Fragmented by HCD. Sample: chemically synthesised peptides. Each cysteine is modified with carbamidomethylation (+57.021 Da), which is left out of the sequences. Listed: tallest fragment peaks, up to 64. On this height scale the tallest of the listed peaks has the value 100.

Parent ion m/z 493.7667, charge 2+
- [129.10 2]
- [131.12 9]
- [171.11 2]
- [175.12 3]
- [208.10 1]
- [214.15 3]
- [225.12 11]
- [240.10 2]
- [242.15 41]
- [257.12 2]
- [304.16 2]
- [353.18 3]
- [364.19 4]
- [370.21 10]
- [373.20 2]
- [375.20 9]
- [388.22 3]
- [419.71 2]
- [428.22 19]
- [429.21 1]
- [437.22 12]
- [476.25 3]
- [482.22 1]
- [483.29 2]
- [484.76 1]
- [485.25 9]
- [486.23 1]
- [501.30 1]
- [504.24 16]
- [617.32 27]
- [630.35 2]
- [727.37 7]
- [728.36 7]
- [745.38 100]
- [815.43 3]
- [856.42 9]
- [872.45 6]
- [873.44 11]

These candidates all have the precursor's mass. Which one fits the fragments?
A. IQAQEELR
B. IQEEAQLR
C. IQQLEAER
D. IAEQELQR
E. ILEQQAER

Answer C: IQQLEAER. Ion types: b and y; matched: 6 for A, 6 for B, 12 for C, 3 for D and 5 for E.

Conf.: secure
Matched peaks:
mz,ion
175.12,y1
214.15,a2
225.12,b2-NH3
242.15,b2
257.12,internal QQ
304.16,y2
353.18,b3-NH3
364.19,y6-H2O^2
370.21,b3
373.20,y6^2
375.20,y3
428.22,y7-H2O^2
437.22,y7^2
483.29,b4
484.76,p-H2O^2
485.25,p-NH3^2
486.23,y4-H2O
504.24,y4
617.32,y5
727.37,y6-H2O
728.36,y6-NH3
745.38,y6
856.42,y7-NH3
873.44,y7